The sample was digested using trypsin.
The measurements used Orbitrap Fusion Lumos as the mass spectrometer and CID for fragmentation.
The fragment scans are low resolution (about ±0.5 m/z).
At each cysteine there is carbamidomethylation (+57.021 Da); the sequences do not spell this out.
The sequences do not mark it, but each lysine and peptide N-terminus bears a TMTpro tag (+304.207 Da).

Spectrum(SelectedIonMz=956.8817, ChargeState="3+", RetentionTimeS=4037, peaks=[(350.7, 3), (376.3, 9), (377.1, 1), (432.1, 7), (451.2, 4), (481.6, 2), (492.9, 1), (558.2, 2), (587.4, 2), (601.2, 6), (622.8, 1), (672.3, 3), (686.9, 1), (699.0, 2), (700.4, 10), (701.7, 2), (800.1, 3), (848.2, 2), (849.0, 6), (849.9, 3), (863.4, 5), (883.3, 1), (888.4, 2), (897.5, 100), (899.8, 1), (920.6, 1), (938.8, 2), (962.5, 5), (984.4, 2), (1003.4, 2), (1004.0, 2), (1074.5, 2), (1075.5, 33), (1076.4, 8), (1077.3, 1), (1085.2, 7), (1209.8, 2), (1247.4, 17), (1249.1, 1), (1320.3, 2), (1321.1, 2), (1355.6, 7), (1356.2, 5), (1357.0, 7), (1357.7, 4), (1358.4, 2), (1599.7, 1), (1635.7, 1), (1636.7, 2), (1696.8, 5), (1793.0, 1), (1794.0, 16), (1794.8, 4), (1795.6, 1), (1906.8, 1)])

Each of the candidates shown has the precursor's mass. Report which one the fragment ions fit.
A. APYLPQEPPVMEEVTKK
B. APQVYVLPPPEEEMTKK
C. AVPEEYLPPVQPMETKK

B: APQVYVLPPPEEEMTKK. Matched ions (b and y): 7 for A, 24 for B and 10 for C.

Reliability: 99%
Ions assigned:
  451.2 y1
  558.2 y4^2
  1696.8 y9
  849.0 y9^2
  1794.0 y10
  897.5 y10^2
  1004.0 y12^2
  1085.2 y13^2
  1247.4 y16^2
  376.3 b1
  601.2 b3
  700.4 b4
  350.7 b4^2
  863.4 b5
  962.5 b6
  1075.5 b7
  1209.8 b16^2
  888.4 y10-18^2
  672.3 a4
  377.1 b1 iso1
  1076.4 b7 iso1
  1794.8 y10 iso1